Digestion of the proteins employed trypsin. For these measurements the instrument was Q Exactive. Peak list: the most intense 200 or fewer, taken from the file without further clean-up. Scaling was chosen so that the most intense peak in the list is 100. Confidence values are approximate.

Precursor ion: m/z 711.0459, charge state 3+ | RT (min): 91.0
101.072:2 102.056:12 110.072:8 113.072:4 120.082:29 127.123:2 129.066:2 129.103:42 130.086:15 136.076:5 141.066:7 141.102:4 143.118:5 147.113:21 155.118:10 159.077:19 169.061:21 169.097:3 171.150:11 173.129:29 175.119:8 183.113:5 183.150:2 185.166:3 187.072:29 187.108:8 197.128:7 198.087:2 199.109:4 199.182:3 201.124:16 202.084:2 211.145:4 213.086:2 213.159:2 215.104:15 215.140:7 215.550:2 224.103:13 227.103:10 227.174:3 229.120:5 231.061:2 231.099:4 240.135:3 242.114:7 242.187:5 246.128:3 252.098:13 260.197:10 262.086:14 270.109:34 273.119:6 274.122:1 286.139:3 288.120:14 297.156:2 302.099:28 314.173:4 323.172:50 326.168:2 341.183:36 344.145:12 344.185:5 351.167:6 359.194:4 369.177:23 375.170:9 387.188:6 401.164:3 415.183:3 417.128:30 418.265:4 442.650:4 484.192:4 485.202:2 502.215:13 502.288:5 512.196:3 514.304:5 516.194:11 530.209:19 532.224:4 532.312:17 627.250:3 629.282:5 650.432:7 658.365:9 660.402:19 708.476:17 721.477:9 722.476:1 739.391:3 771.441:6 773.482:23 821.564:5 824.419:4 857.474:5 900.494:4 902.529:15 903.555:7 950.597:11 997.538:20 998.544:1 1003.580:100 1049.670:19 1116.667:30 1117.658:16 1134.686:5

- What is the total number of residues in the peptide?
  20 residues.

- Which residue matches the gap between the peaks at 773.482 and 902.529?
  The peaks are 129.047 apart, matching glutamate (E) with residue mass 129.043.

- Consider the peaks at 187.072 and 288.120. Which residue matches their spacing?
  Between the peaks lies a gap of 101.048, matching threonine (T), for which the residue mass is 101.048.

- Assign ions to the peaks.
  y1 at 147.11, y2 at 260.20, y4 at 418.27, y5 at 532.31, y6 at 660.40, y7 at 773.48, y8 at 902.53, y9 at 1003.58, y9 2+ at 502.29, y10 at 1116.67, b2 at 187.07, b3 at 288.12, b4 at 387.19, y1-H2O at 129.10, y1-NH3 at 130.09, y2-H2O at 242.19, y4-NH3 2+ at 201.12, y5-H2O at 514.30, b2-H2O at 169.06, b3-H2O at 270.11, b4-H2O at 369.18, a1 at 102.06, a2 at 159.08, a4 at 359.19, int NSA at 273.12, int VDA at 286.14, int DAD at 302.10, int VVD at 314.17, int DDL at 344.15, int ITE at 344.19, int VDAD at 401.16, int ADDL at 415.18, int DADD at 417.13, int NSA 13C at 274.12

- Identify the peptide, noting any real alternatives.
  - EGTVVDADDLITELKNSALK (secure, 99%)

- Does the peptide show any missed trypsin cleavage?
  The enzyme failed to cut after K15, giving a count of 1.